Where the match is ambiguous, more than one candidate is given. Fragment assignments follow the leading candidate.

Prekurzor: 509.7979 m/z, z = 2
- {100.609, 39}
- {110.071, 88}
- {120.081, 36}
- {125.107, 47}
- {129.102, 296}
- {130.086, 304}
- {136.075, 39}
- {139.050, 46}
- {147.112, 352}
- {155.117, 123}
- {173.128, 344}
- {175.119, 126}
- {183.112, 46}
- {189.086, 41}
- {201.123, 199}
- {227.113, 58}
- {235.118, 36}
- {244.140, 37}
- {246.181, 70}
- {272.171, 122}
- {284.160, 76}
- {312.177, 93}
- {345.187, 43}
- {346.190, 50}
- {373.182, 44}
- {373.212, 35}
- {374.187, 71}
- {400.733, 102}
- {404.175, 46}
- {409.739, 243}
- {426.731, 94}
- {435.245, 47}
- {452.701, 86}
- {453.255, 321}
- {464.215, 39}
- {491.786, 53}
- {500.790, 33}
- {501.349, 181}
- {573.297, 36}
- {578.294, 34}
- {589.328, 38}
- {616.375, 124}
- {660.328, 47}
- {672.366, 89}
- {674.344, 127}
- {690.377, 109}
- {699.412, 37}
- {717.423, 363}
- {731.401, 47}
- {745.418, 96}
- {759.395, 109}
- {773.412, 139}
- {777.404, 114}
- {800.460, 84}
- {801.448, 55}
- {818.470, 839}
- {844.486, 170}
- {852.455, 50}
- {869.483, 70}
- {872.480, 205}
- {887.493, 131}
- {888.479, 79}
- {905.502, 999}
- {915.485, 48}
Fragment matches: y1-H2O 129.102, y1-NH3 130.086, y1 147.112, a2 173.128, b2-H2O 183.112, internal-ST 189.086, b2 201.123, y2 246.181, b3-H2O 284.160, internal-TDR 373.182, y7-H2O++ 400.733, y7++ 409.739, y8++ 453.255, precursor-H2O++ 500.790, y4 501.349, y5 616.375, b6 674.344, y6-H2O 699.412, y6 717.423, a7 745.418, b7 773.412, y7-H2O 800.460, y7-NH3 801.448, y7 818.470, a8 844.486, b8 872.480, y8-H2O 887.493, y8-NH3 888.479, y8 905.502
Possible sequences:
#1 LSTTDRVVK (firm, 99%)
PTMs: none
Mass error: -0.6 ppm
Matched intensity: 73%
Cleavages seen: 8 of 8
Taxon: Homo sapiens
Precursor neutral mass: 1017.581 Da

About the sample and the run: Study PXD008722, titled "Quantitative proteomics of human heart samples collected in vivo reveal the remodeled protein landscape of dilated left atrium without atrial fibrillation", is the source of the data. Material from Homo sapiens was analysed. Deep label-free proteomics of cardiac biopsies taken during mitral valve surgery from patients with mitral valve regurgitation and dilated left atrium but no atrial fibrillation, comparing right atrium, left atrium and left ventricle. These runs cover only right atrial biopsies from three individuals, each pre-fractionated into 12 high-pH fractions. Proteolysis: trypsin. These are HCD spectra acquired on Q Exactive.